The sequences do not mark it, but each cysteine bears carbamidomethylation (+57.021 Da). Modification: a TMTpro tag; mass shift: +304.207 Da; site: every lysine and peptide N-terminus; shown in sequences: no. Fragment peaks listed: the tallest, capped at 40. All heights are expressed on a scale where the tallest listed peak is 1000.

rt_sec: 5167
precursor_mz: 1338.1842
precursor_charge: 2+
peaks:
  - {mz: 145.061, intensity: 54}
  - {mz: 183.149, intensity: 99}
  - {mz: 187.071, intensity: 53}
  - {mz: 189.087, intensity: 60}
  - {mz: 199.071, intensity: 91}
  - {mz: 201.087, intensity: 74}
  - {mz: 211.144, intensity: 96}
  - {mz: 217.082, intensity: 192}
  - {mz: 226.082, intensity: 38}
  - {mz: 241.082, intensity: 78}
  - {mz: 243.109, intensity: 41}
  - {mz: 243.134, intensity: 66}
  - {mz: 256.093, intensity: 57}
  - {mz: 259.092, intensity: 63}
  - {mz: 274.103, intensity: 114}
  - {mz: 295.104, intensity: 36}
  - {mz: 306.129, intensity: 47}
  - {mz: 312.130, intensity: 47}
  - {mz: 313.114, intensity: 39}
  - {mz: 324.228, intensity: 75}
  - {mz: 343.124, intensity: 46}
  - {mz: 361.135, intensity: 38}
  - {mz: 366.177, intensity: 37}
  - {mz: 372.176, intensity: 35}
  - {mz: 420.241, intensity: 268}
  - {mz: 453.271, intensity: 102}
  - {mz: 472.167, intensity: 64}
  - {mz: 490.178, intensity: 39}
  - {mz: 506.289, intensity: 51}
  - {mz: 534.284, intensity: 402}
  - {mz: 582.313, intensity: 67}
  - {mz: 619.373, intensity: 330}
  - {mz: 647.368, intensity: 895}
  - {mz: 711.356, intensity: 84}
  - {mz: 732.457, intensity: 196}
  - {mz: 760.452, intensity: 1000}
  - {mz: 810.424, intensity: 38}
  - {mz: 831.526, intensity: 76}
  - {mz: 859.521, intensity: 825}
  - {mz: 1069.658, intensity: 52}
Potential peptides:
1) DNLIVPILEEEVQNSVSGESEA (90%)
Chemical formula: C108[13C]7H188N26[15N]2O44 | Calculated mass: 2674.3510 Da | Error: +1.1 ppm | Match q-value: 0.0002 | Neutral mass: 2674.354 Da
Fragment ions:
306.129,y3
420.241,b1
534.284,b2
647.368,b3
760.452,b4
859.521,b5
1069.658,b7
201.087,y2-18
506.289,a2
619.373,a3
732.457,a4
831.526,a5
145.061,int. SG
183.149,int. PI-28
187.071,int. GE
189.087,int. ES-28
199.071,int. ES-18
211.144,int. PI
217.082,int. ES
241.082,int. EE-18
243.109,int. QN
243.134,int. LE
256.093,int. SGE-18
259.092,int. EE
274.103,int. SGE
324.228,int. PIL
361.135,int. SGES
372.176,int. LEE
453.271,int. PILE
582.313,int. PILEE
711.356,int. PILEEE

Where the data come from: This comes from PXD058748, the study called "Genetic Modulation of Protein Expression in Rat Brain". The material is from Rattus norvegicus. Experimental condition: material: whole brain. The sample was digested using trypsin. Note that the data were acquired on Orbitrap Fusion with HCD fragmentation.